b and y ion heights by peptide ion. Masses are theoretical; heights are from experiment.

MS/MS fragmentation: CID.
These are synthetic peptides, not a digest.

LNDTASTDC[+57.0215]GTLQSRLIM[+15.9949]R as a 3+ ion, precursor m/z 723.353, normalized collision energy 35
m=218.123 i=6 = y3^2+
m=228.134 i=63 = b2
m=322.154 i=16 = y2
m=343.161 i=76 = b3
m=435.238 i=24 = y3
m=444.209 i=85 = b4
m=460.261 i=33 = y7^2+
m=515.246 i=119 = b5
m=516.803 i=55 = y8^2+
m=548.323 i=31 = y4
m=567.327 i=45 = y9^2+
m=595.837 i=53 = y10^2+
m=602.278 i=49 = b6
m=675.853 i=191 = y11^2+
m=704.424 i=183 = y5
m=733.366 i=204 = y12^2+
m=783.890 i=330 = y13^2+
m=791.456 i=19 = y6
m=862.925 i=999 = y15^2+
m=867.410 i=33 = b16^2+
m=919.514 i=39 = y7
m=923.952 i=34 = b17^2+
m=997.470 i=36 = b18^2+
m=1032.598 i=39 = y8
m=1133.646 i=16 = y9
m=1136.452 i=13 = b11
m=1190.667 i=3 = y10
m=1249.536 i=6 = b12
m=1350.698 i=2 = y11
m=1465.725 i=1 = y12
m=1566.773 i=2 = y13

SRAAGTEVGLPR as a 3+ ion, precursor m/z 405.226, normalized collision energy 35
m=136.589 i=1 = y2^2+
m=158.092 i=2 = b3^2+
m=175.119 i=14 = y1
m=193.132 i=4 = y3^2+
m=221.642 i=9 = y4^2+
m=222.122 i=1 = b5^2+
m=244.140 i=6 = b2
m=271.176 i=277 = y5^2+
m=272.172 i=146 = y2
m=315.178 i=11 = b3
m=335.698 i=20 = y6^2+
m=337.167 i=186 = b7^2+
m=385.256 i=200 = y3
m=386.701 i=740 = b8^2+
m=415.212 i=100 = b9^2+
m=442.277 i=999 = y4
m=443.236 i=283 = b5
m=450.251 i=10 = y9^2+
m=471.754 i=112 = b10^2+
m=485.769 i=10 = y10^2+
m=520.280 i=7 = b11^2+
m=541.346 i=200 = y5
m=544.284 i=61 = b6
m=563.820 i=5 = y11^2+
m=670.388 i=9 = y6
m=673.326 i=257 = b7
m=771.436 i=1 = y7
m=772.395 i=3 = b8
m=829.416 i=8 = b9

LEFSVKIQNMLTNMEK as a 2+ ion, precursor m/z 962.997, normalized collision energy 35
m=276.155 i=2 = y2
m=390.202 i=14 = b3
m=407.196 i=44 = y3
m=473.274 i=15 = b8^2+
m=477.234 i=27 = b4
m=521.239 i=51 = y4
m=530.295 i=40 = b9^2+
m=576.303 i=60 = b5
m=611.302 i=24 = y10^2+
m=622.286 i=142 = y5
m=652.358 i=53 = b11^2+
m=675.349 i=76 = y11^2+
m=704.398 i=74 = b6
m=724.884 i=49 = y12^2+
m=735.371 i=115 = y6
m=768.400 i=58 = y13^2+
m=817.482 i=212 = b7
m=825.423 i=78 = b14^2+
m=841.934 i=160 = y14^2+
m=866.411 i=123 = y7
m=906.455 i=132 = y15^2+
m=945.540 i=999 = b8
m=980.454 i=121 = y8
m=1059.583 i=57 = b9
m=1108.513 i=169 = y9
m=1190.624 i=61 = b10
m=1221.597 i=263 = y10
m=1303.708 i=59 = b11
m=1349.692 i=217 = y11
m=1404.755 i=44 = b12
m=1448.760 i=33 = y12
m=1518.798 i=37 = b13
m=1535.792 i=22 = y13
m=1649.839 i=61 = b14
m=1682.860 i=24 = y14
m=1778.882 i=37 = b15

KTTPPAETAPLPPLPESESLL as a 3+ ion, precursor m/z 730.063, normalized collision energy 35
m=230.150 i=3 = b2
m=245.186 i=21 = y2
m=263.155 i=5 = b5^2+
m=331.198 i=32 = b3
m=332.218 i=19 = y3
m=363.195 i=10 = b7^2+
m=413.719 i=21 = b8^2+
m=428.250 i=23 = b4
m=449.237 i=116 = b9^2+
m=461.261 i=15 = y4
m=497.764 i=63 = b10^2+
m=525.303 i=18 = b5
m=548.293 i=23 = y5
m=554.306 i=483 = b11^2+
m=596.340 i=44 = b6
m=602.832 i=81 = b12^2+
m=651.359 i=51 = b13^2+
m=677.335 i=91 = y6
m=707.901 i=197 = b14^2+
m=725.383 i=2 = b7
m=756.427 i=25 = b15^2+
m=774.388 i=132 = y7
m=826.430 i=69 = b8
m=864.464 i=29 = b17^2+
m=887.472 i=60 = y8
m=897.468 i=174 = b9
m=928.986 i=192 = b18^2+
m=972.502 i=548 = b19^2+
m=984.525 i=46 = y9
m=994.520 i=27 = b10
m=1029.044 i=999 = b20^2+
m=1081.578 i=570 = y10
m=1107.604 i=170 = b11
m=1194.662 i=8 = y11
m=1204.657 i=7 = b12
m=1291.714 i=28 = y12
m=1362.751 i=10 = y13
m=1414.794 i=1 = b14
m=1463.799 i=3 = y14
m=1663.879 i=1 = y16

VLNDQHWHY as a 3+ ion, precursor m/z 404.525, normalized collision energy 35
m=182.081 i=13 = y1
m=213.160 i=73 = b2
m=253.113 i=1 = y3^2+
m=319.140 i=3 = y2
m=321.643 i=4 = y4^2+
m=327.203 i=3 = b3
m=354.177 i=4 = b6^2+
m=385.672 i=34 = y5^2+
m=442.230 i=29 = b4
m=443.186 i=23 = y6^2+
m=447.217 i=1 = b7^2+
m=500.207 i=999 = y7^2+
m=505.219 i=17 = y3
m=515.746 i=26 = b8^2+
m=556.749 i=410 = y8^2+
m=570.288 i=1 = b5
m=642.278 i=5 = y4
m=707.347 i=1 = b6
m=770.337 i=3 = y5
m=885.364 i=1 = y6
m=893.426 i=1 = b7

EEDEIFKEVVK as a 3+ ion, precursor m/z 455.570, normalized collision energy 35
m=147.113 i=20 = y1
m=173.128 i=8 = y3^2+
m=237.650 i=8 = y4^2+
m=246.181 i=72 = y2
m=259.092 i=3 = b2
m=301.697 i=164 = y5^2+
m=345.250 i=75 = y3
m=374.119 i=18 = b3
m=375.231 i=358 = y6^2+
m=431.773 i=973 = y7^2+
m=446.208 i=104 = b7^2+
m=474.292 i=61 = y4
m=496.295 i=311 = y8^2+
m=553.808 i=999 = y9^2+
m=560.264 i=10 = b9^2+
m=602.387 i=11 = y5
m=609.798 i=25 = b10^2+
m=618.330 i=38 = y10^2+
m=749.456 i=4 = y6
m=763.314 i=2 = b6
m=891.409 i=2 = b7
m=1119.520 i=2 = b9

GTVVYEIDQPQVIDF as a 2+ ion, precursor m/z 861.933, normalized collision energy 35
m=258.145 i=4 = b3
m=281.113 i=89 = y2
m=357.213 i=64 = b4
m=394.197 i=83 = y3
m=493.266 i=46 = y4
m=520.277 i=85 = b5
m=621.324 i=22 = y5
m=649.319 i=213 = b6
m=718.377 i=984 = y6
m=762.403 i=467 = b7
m=846.436 i=109 = y7
m=877.430 i=61 = b8
m=961.463 i=512 = y8
m=1005.489 i=999 = b9
m=1074.547 i=300 = y9
m=1102.542 i=10 = b10
m=1203.589 i=136 = y10
m=1230.600 i=100 = b11
m=1329.668 i=307 = b12
m=1366.652 i=148 = y11
m=1442.753 i=355 = b13
m=1465.721 i=21 = y12
m=1557.780 i=18 = b14

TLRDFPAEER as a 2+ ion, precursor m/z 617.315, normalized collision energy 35
m=175.119 i=43 = y1
m=215.139 i=28 = b2
m=301.151 i=9 = y5^2+
m=304.162 i=750 = y2
m=317.171 i=7 = b5^2+
m=371.240 i=88 = b3
m=374.685 i=9 = y6^2+
m=401.216 i=15 = b7^2+
m=432.198 i=5 = y7^2+
m=433.204 i=29 = y3
m=486.267 i=563 = b4
m=504.241 i=40 = y4
m=510.249 i=46 = y8^2+
m=566.791 i=54 = y9^2+
m=601.294 i=284 = y5
m=633.336 i=127 = b5
m=730.388 i=50 = b6
m=748.362 i=688 = y6
m=801.425 i=136 = b7
m=863.389 i=205 = y7
m=930.468 i=999 = b8
m=1019.490 i=5 = y8
m=1059.510 i=318 = b9

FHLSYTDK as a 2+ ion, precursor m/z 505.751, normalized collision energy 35
m=147.113 i=9 = y1
m=243.129 i=2 = b4^2+
m=262.140 i=17 = y2
m=285.135 i=629 = b2
m=307.145 i=2 = y5^2+
m=324.661 i=2 = b5^2+
m=363.187 i=26 = y3
m=375.184 i=1 = b6^2+
m=398.219 i=234 = b3
m=432.217 i=477 = y7^2+
m=432.698 i=477 = b7^2+
m=485.251 i=31 = b4
m=526.251 i=32 = y4
m=613.283 i=335 = y5
m=648.314 i=10 = b5
m=726.367 i=999 = y6
m=749.362 i=23 = b6
m=863.426 i=18 = y7
m=864.389 i=86 = b7

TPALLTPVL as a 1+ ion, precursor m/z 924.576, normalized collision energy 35
m=270.145 i=17 = b3
m=328.223 i=101 = y3
m=383.229 i=81 = b4
m=429.271 i=183 = y4
m=496.313 i=293 = b5
m=542.355 i=24 = y5
m=597.361 i=999 = b6
m=655.439 i=35 = y6
m=694.413 i=32 = b7
m=726.476 i=19 = y7
m=793.482 i=403 = b8
m=823.529 i=10 = y8

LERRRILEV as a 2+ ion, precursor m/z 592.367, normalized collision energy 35
m=243.134 i=5 = b2
m=247.129 i=4 = y2
m=278.172 i=5 = b4^2+
m=315.203 i=3 = y5^2+
m=356.222 i=40 = b5^2+
m=393.253 i=20 = y6^2+
m=399.235 i=45 = b3
m=412.764 i=100 = b6^2+
m=469.306 i=216 = b7^2+
m=471.304 i=664 = y7^2+
m=473.297 i=8 = y4
m=533.828 i=999 = b8^2+
m=535.825 i=38 = y8^2+
m=555.336 i=42 = b4
m=629.398 i=73 = y5
m=711.437 i=4 = b5
m=785.499 i=47 = y6
m=937.605 i=2 = b7
m=1066.648 i=6 = b8

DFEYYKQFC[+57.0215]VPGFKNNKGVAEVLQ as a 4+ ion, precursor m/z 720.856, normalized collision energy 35
m=260.160 i=41 = y2
m=263.103 i=28 = b2
m=359.229 i=6 = y3
m=392.145 i=39 = b3
m=400.563 i=4 = y11^3+
m=422.250 i=8 = y8^2+
m=423.687 i=7 = b6^2+
m=449.586 i=3 = y12^3+
m=468.593 i=9 = y13^3+
m=479.272 i=8 = y9^2+
m=487.716 i=13 = b7^2+
m=488.271 i=9 = y4
m=533.967 i=15 = y15^3+
m=536.293 i=7 = y10^2+
m=555.209 i=50 = b4
m=559.309 i=16 = y5
m=561.251 i=33 = b8^2+
m=587.310 i=17 = y16^3+
m=600.341 i=24 = y11^2+
m=636.333 i=45 = y17^3+
m=641.266 i=108 = b9^2+
m=658.377 i=37 = y6
m=673.875 i=40 = y12^2+
m=679.019 i=375 = y18^3+
m=679.977 i=33 = b16^3+
m=690.800 i=181 = b10^2+
m=702.386 i=175 = y13^2+
m=715.398 i=2 = y7
m=718.272 i=1 = b5
m=721.717 i=1 = y19^3+
m=722.675 i=1 = b17^3+
m=739.326 i=18 = b11^2+
m=741.682 i=27 = b18^3+
m=750.912 i=313 = y14^2+
m=767.837 i=16 = b12^2+
m=774.705 i=33 = b19^3+
m=776.072 i=125 = y20^3+
m=798.384 i=29 = b20^3+
m=800.446 i=94 = y15^2+
m=830.426 i=159 = y21^3+
m=841.371 i=94 = b13^2+
m=841.398 i=94 = b21^3+
m=843.493 i=25 = y8
m=846.367 i=35 = b6
m=874.421 i=497 = b22^3+
m=880.462 i=47 = y16^2+
m=905.419 i=22 = b14^2+
m=912.116 i=999 = b23^3+
m=922.463 i=23 = y23^3+
m=953.996 i=26 = y17^2+
m=957.536 i=34 = y9
m=962.440 i=29 = b15^2+
m=974.425 i=32 = b7
m=1019.462 i=30 = b16^2+
m=1071.579 i=7 = y10
m=1083.509 i=14 = b17^2+
m=1121.494 i=17 = b8
m=1161.554 i=17 = b19^2+
m=1163.604 i=8 = y20^2+
m=1197.073 i=3 = b20^2+
m=1199.674 i=7 = y11
m=1261.594 i=3 = b21^2+
m=1281.525 i=21 = b9
m=1309.657 i=2 = y22^2+
m=1346.743 i=1 = y12
m=1367.670 i=1 = b23^2+
m=1380.593 i=135 = b10
m=1534.667 i=1 = b12
m=1681.736 i=1 = b13